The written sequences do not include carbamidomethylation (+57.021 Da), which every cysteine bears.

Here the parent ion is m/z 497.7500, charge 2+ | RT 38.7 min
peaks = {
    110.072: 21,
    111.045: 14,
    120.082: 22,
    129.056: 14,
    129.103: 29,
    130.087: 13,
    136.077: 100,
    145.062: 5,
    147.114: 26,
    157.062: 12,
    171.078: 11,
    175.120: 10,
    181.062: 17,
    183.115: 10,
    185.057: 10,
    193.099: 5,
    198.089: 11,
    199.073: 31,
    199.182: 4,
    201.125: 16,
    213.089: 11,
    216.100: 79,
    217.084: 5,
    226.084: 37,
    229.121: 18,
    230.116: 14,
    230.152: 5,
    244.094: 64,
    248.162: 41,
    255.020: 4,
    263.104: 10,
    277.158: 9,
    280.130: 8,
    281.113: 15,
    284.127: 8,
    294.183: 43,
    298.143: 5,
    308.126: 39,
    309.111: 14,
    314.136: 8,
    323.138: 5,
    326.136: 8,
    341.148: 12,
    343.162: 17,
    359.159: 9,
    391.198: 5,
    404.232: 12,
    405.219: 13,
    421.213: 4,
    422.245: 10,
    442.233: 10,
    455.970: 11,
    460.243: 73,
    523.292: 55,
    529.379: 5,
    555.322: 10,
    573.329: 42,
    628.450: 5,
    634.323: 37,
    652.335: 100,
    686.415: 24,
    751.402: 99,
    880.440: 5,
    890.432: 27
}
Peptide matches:
- NEVETQFK (confident)
Mods: none
Molecular formula: C43H67N11O16
Calculated mass: 993.4767 Da
Mass error: +8.8 ppm
Cleavages seen: 7 of 7
Organism: Homo sapiens
Observed mass: 993.485 Da
Stretches of unproven order: none
Peak labels:
147.114  y1
294.183  y2
422.245  y3
523.292  y4
652.335  y5
751.402  y6
880.440  y7
244.094  b2
343.162  b3
129.103  y1-18
130.087  y1-17
277.158  y2-17
404.232  y3-18
405.219  y3-17
634.323  y5-18
226.084  b2-18
326.136  b3-17
216.100  a2
201.125  internal EV-28
229.121  internal EV
230.116  internal TQ
341.148  internal ETQ-18
359.159  internal ETQ
120.082  imm(F)

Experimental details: The sample was prepared from Homo sapiens. Acquired with HCD fragmentation.